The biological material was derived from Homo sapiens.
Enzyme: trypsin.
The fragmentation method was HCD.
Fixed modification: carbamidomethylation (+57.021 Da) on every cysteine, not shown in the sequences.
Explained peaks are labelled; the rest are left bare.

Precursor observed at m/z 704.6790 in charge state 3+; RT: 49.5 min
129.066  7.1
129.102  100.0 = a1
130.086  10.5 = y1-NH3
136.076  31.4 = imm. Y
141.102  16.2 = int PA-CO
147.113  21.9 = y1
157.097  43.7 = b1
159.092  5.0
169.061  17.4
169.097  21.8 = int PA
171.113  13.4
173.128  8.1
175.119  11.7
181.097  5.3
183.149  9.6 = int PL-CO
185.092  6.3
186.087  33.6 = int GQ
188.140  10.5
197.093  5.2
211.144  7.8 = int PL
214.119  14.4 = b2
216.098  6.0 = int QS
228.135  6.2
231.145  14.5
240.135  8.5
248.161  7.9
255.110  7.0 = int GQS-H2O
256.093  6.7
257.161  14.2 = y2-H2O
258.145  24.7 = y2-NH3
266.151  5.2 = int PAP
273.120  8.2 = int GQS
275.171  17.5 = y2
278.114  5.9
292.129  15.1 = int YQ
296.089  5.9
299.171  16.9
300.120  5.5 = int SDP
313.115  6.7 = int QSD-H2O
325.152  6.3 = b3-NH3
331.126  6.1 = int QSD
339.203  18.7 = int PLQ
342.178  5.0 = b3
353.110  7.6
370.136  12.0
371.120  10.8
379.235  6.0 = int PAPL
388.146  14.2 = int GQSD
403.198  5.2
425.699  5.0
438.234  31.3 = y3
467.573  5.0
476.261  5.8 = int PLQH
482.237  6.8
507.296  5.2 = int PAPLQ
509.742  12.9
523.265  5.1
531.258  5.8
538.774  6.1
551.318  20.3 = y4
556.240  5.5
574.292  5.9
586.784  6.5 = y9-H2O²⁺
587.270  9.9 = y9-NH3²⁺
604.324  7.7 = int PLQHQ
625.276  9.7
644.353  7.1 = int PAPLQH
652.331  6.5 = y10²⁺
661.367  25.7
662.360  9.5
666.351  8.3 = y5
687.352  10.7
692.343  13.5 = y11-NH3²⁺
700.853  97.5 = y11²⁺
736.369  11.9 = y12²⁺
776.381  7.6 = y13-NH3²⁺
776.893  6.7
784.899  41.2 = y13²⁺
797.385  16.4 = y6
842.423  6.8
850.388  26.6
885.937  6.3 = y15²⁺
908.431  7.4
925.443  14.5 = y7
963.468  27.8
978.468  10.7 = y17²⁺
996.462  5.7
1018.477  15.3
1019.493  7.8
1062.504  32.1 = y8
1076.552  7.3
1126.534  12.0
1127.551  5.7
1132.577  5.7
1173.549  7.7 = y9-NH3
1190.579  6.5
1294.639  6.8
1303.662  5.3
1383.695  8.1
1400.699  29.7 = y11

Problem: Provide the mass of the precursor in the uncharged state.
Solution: By the relation M = (m/z − 1.00728) × 3, M is 2111.015 Da.

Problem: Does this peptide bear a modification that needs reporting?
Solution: Yes, carbamylation on the N-terminus.

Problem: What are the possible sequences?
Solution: [+43.0058]-LGQSDPAPLQHQMDIYQK
Estimated confidence: 99%

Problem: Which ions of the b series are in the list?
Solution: b1, b2 and b3.

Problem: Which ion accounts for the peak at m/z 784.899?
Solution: That peak, m/z 784.899, is y13²⁺: the last 13 residues (PAPLQHQMDIYQK), charge 2+.

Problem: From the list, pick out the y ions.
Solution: y1, y2, y3, y4, y5, y6, y7, y8, y10, y11, y12, y13, y15 and y17.

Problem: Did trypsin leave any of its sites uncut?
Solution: There are none.